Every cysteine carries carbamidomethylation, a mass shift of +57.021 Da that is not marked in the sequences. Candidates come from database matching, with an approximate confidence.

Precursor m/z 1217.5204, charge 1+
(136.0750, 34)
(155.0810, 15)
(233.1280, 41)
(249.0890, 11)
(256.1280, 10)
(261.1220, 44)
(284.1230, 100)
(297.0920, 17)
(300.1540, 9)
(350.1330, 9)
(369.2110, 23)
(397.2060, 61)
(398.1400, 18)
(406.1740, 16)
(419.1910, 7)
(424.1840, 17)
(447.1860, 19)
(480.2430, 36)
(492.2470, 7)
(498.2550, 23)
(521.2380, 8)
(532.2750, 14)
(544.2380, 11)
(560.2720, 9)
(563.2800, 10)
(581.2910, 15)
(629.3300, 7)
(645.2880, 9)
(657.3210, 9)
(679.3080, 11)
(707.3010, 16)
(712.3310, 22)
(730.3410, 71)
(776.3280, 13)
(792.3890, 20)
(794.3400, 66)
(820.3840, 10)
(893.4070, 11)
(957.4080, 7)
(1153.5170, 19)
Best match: YPYPGELTMM(+15.99)
Probability: 55%
Alternative assignments: YPYPGELTM(+15.99)M (40%)
Protein: PR domain zinc finger protein 1 (PRDM1, O75626)
Observed mass: 1216.513 Da
Interpreted peaks for the first candidate: int PGE 284.1230, y7-CH4SO 730.3410, y7 794.3400, int PGEL 397.2060, b2 261.1220, a2 233.1280, imm. Y 136.0750, int PGELT 498.2550, a7 792.3890, int YPGE 447.1860, p-CH4SO 1153.5170, y3 398.1400, b3 424.1840, y2 297.0920, b6 707.3010, y7-H2O 776.3280, a6 679.3080, y8-CH4SO 893.4070, int PYPGE 544.2380, b7 820.3840, int PYPGEL 657.3210, int GEL 300.1540, b4 521.2380, y8 957.4080

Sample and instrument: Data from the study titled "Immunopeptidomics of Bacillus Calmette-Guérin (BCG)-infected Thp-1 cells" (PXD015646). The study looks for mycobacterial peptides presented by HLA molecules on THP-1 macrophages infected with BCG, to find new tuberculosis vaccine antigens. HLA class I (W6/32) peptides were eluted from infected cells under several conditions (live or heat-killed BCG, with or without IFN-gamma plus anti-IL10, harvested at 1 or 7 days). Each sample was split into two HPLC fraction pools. Recorded for this sample: organism: Homo sapiens infected with Mycobacterium bovis BCG; strain: THP-1; material: macrophage-like cells (PMA-differentiated); treatment: infection with BCG-GFP; extract: HLA class I-bound peptides (W6/32 immunoprecipitation); fraction: pooled odd HPLC fractions. Keep in mind that nobody digested this sample with a protease before measuring it. What were the spectra measured on? Orbitrap Fusion Lumos.